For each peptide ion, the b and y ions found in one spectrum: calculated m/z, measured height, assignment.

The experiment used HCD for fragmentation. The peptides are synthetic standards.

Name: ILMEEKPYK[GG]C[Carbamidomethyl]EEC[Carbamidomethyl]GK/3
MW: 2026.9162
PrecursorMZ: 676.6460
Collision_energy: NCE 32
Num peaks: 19
147.113 7 y1
204.134 14 y2
227.175 45 b2
358.216 2 b3
364.165 24 y3
493.208 10 y4
594.245 2 y8²⁺
622.250 8 y5
642.771 27 y9²⁺
706.818 29 y10²⁺
771.340 22 y11²⁺
782.281 31 y6
835.861 24 y12²⁺
901.381 100 y13²⁺
957.923 33 y14²⁺
1024.419 15 y7
1187.482 9 y8
1284.535 96 y9
1412.630 5 y10

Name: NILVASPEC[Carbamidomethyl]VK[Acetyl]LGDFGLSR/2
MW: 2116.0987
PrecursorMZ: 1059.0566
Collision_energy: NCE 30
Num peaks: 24
175.119 4 y1
228.134 80 b2
262.151 7 y2
341.218 100 b3
375.235 2 y3
432.257 8 y4
440.287 30 b4
511.324 15 b5
579.325 39 y5
598.356 10 b6
694.352 5 y6
751.373 31 y7
760.382 18 y13²⁺
803.898 7 y14²⁺
864.457 20 y8
1034.563 20 y9
1133.631 7 y10
1293.662 9 y11
1422.705 4 y12
1519.757 68 y13
1606.789 34 y14
1677.827 31 y15
1776.895 6 y16
1889.979 2 y17

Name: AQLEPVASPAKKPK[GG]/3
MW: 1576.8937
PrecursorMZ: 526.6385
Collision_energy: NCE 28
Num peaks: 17
200.103 42 b2
313.187 8 b3
358.208 8 y2
391.748 4 y6²⁺
435.264 3 y7²⁺
442.230 3 b4
470.782 5 y8²⁺
486.303 2 y3
520.317 2 y9²⁺
568.843 100 y10²⁺
614.398 1 y4
633.364 26 y11²⁺
689.906 77 y12²⁺
782.488 10 y6
869.520 4 y7
940.557 5 y8
1136.679 2 y10

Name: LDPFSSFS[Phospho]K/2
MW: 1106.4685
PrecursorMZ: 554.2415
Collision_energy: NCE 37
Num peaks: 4
147.113 65 y1
229.118 100 b2
635.244 32 y5
879.365 41 y7

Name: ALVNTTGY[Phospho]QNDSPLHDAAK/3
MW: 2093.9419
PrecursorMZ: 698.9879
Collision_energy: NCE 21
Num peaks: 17
147.113 1 y1
185.128 31 b2
284.197 18 b3
376.208 1 y7²⁺
398.240 5 b4
419.725 2 y8²⁺
499.287 6 b5
598.289 1 y11²⁺
600.335 2 b6
719.804 1 y12²⁺
748.314 30 y13²⁺
751.410 4 y7
798.838 42 y14²⁺
838.442 2 y8
849.362 37 y15²⁺
906.383 100 y16²⁺
955.918 60 y17²⁺

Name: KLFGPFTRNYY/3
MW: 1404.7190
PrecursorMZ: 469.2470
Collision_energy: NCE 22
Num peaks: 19
182.081 43 y1
242.186 2 b2
272.168 3 b5²⁺
345.145 5 y2
358.672 2 y5²⁺
389.255 2 b3
396.226 2 b7²⁺
446.276 33 b4
474.277 6 b8²⁺
480.732 3 y7²⁺
509.243 1 y8²⁺
531.298 33 b9²⁺
543.329 16 b5
582.777 1 y9²⁺
612.830 100 b10²⁺
615.289 9 y4
690.397 7 b6
716.336 33 y5
863.405 10 y6

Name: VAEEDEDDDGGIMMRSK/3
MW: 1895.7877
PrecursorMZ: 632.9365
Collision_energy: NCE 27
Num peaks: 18
171.113 32 b2
234.145 4 y2
300.155 7 b3
390.246 2 y3
440.231 6 y8²⁺
497.744 4 y9²⁺
521.286 2 y4
555.258 7 y10²⁺
612.771 12 y11²⁺
652.327 8 y5
677.292 15 y12²⁺
734.806 32 y13²⁺
799.327 41 y14²⁺
822.432 1 y7
863.848 100 y15²⁺
879.454 7 y8
899.367 70 y16²⁺
994.481 4 y9

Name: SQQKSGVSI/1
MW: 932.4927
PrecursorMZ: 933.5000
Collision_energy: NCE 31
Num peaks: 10
216.098 91 b2
219.134 6 y2
344.156 80 b3
472.251 19 b4
559.283 72 b5
590.351 73 y6
616.305 38 b6
715.373 100 b7
718.409 24 y7
802.405 21 b8

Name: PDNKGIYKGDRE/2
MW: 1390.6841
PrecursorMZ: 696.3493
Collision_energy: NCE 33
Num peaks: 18
213.087 13 b2
304.162 23 y2
327.130 26 b3
455.225 16 b4
476.210 23 y4
512.246 13 b5
533.288 13 y9²⁺
590.309 56 y10²⁺
604.305 15 y5
622.823 8 b11²⁺
625.330 16 b6
647.823 30 y11²⁺
767.368 43 y6
788.394 7 b7
880.452 17 y7
937.474 100 y8
1065.569 11 y9
1179.612 7 y10

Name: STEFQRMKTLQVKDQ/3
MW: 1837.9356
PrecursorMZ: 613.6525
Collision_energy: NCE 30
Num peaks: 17
147.076 100 y1
189.087 25 b2
262.103 28 y2
318.130 6 b3
390.198 19 y3
480.280 6 y8²⁺
489.267 22 y4
555.274 19 b9²⁺
617.325 16 y5
725.380 12 b12²⁺
730.409 16 y6
761.414 38 y12²⁺
825.935 44 y13²⁺
831.457 19 y7
846.941 12 b14²⁺
876.459 6 y14²⁺
1008.493 16 b8

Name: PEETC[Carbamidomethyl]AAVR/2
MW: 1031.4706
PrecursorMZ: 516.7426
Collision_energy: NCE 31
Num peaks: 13
175.119 9 y1
227.103 48 b2
274.187 4 y2
339.174 1 y6²⁺
345.224 6 y3
356.145 19 b3
416.262 10 y4
457.193 4 b4
576.292 22 y5
677.340 45 y6
759.298 2 b7
806.383 100 y7
935.425 79 y8

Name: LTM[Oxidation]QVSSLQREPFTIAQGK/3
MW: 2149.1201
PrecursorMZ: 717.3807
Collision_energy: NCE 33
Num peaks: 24
147.113 13 y1
204.134 44 y2
215.139 20 b2
332.193 20 y3
362.174 5 b3
403.230 43 y4
490.233 10 b4
516.314 12 y5
573.817 5 y10²⁺
589.301 4 b5
617.362 11 y6
637.846 8 y11²⁺
645.330 1 b11²⁺
694.388 5 y12²⁺
737.904 19 y13²⁺
764.430 6 y7
781.420 100 y14²⁺
830.954 59 y15²⁺
861.483 18 y8
894.984 60 y16²⁺
968.501 20 y17²⁺
990.525 2 y9
1019.025 6 y18²⁺
1160.609 3 b10

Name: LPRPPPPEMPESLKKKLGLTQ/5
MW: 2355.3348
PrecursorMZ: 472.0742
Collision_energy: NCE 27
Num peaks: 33
147.076 28 y1
184.126 1 b3²⁺
211.144 11 b2
232.653 47 b4²⁺
248.124 7 y2
281.179 64 b5²⁺
329.705 47 b6²⁺
330.208 14 y6²⁺
367.245 9 b3
378.232 16 b7²⁺
394.255 15 y7²⁺
418.230 2 y4
442.753 69 b8²⁺
447.942 19 y12³⁺
464.298 25 b4
491.622 2 y13³⁺
531.314 3 y5
558.361 15 y10²⁺
566.987 81 y15³⁺
599.338 16 y16³⁺
622.882 11 y11²⁺
658.404 3 b6
659.409 4 y6
664.040 4 y18³⁺
666.052 2 b18³⁺
671.409 100 y12²⁺
736.929 19 y13²⁺
737.429 14 b20³⁺
787.504 9 y7
801.450 17 y14²⁺
849.977 23 y15²⁺
884.499 16 b8
915.599 3 y8